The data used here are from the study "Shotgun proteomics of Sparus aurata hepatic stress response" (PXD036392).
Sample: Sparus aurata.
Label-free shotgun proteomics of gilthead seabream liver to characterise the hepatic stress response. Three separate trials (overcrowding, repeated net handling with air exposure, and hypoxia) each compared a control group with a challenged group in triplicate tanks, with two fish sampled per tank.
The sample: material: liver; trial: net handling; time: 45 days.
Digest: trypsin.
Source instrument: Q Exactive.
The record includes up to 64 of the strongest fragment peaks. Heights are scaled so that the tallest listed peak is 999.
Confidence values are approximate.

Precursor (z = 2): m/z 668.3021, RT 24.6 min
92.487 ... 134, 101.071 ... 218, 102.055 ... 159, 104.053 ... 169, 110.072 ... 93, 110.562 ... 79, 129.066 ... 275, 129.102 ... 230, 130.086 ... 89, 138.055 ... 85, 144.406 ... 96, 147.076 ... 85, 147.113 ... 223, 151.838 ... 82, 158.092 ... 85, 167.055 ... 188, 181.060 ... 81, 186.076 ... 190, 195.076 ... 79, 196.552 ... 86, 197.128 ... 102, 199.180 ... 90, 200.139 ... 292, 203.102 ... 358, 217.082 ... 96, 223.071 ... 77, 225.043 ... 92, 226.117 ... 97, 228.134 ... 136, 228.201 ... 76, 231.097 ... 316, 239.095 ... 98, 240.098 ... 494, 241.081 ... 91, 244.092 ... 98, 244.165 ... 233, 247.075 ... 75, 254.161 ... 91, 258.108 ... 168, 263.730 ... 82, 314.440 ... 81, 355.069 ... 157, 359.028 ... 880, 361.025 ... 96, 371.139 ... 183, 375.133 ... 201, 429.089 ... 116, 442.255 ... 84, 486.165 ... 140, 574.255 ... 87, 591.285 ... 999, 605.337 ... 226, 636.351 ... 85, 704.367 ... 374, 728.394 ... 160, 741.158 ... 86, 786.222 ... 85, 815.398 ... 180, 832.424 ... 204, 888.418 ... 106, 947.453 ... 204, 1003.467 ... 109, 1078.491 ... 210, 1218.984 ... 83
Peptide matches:
1. EQMDQISQSNR, probability 99%
Molecular formula: C51H86N18O22S; Bond coverage: 5 of 10; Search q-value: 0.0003; Organism: Sparus aurata; Order not fixed by the main ion series: E1-Q2, S7-R11
Fragment assignments:
92.487 ... 134 "none", 101.071 ... 218 "imm Q", 102.055 ... 159 "a1", 104.053 ... 169 "imm M", 110.072 ... 93 "none", 110.562 ... 79 "none", 129.066 ... 275 "none", 129.102 ... 230 "none", 130.086 ... 89 "none", 138.055 ... 85 "none", 144.406 ... 96 "none", 147.076 ... 85 "none", 147.113 ... 223 "none", 151.838 ... 82 "none", 158.092 ... 85 "y1-NH3", 167.055 ... 188 "none", 181.060 ... 81 "none", 186.076 ... 190 "none", 195.076 ... 79 "none", 196.552 ... 86 "none", 197.128 ... 102 "none", 199.180 ... 90 "none", 200.139 ... 292 "none", 203.102 ... 358 "none", 217.082 ... 96 "none", 223.071 ... 77 "none", 225.043 ... 92 "none", 226.117 ... 97 "none", 228.134 ... 136 "none", 228.201 ... 76 "none", 231.097 ... 316 "none", 239.095 ... 98 "none", 240.098 ... 494 "b2-H2O", 241.081 ... 91 "b2-NH3", 244.092 ... 98 "none", 244.165 ... 233 "none", 247.075 ... 75 "none", 254.161 ... 91 "none", 258.108 ... 168 "b2", 263.730 ... 82 "none", 314.440 ... 81 "none", 355.069 ... 157 "none", 359.028 ... 880 "none", 361.025 ... 96 "none", 371.139 ... 183 "b3-H2O", 375.133 ... 201 "int QMD", 429.089 ... 116 "none", 442.255 ... 84 "none", 486.165 ... 140 "b4-H2O", 574.255 ... 87 "y5-NH3", 591.285 ... 999 "y5", 605.337 ... 226 "none", 636.351 ... 85 "none", 704.367 ... 374 "y6", 728.394 ... 160 "none", 741.158 ... 86 "none", 786.222 ... 85 "none", 815.398 ... 180 "y7-NH3", 832.424 ... 204 "y7", 888.418 ... 106 "none", 947.453 ... 204 "y8", 1003.467 ... 109 "none", 1078.491 ... 210 "y9", 1218.984 ... 83 "none"